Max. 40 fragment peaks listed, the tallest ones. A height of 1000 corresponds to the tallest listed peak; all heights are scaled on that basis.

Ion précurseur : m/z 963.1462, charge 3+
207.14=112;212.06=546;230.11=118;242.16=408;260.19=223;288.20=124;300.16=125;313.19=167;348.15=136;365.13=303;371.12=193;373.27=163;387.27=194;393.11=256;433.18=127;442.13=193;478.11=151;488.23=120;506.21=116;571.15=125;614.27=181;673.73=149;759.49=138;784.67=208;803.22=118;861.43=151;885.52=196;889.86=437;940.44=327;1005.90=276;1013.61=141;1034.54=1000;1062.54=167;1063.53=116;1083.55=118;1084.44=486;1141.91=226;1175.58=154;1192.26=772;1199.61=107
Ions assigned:
y2: 260.19
y3: 373.27
y6: 759.49
y9: 1062.54
y10: 1175.58
y16++: 889.86
y17++: 940.44
y18++: 1005.90
y20++: 1083.55
b3: 230.11
b4: 393.11
b5: 506.21
y2-H2O: 242.16
b3-H2O: 212.06
b5-H2O: 488.23
a4: 365.13
y15++ or b9-NH3: 861.43
y9 iso1: 1063.53
Best candidate: GTAYITDVGMTGPYDGILGMDRETIIK (prob. 0.99)
Modifications: none
Formula: C126H203N31O42S2
Calculated mass: 2886.4143 Da
Bond coverage: 12 of 26
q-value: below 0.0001
Precursor neutral mass: 2886.417 Da
Order not fixed by the main ion series: G1-A3, T6-D7, V8-G9, G12-I17, G19-D21, R22-T24, I26-K27

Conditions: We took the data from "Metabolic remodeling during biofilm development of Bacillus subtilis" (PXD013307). The sample was sourced from Bacillus subtilis subsp. subtilis NCIB 3610 = ATCC 6051 = DSM 10. Enzyme: trypsin. Peptides were fragmented with HCD. Fragment masses are of low resolution, good to about 0.5 m/z.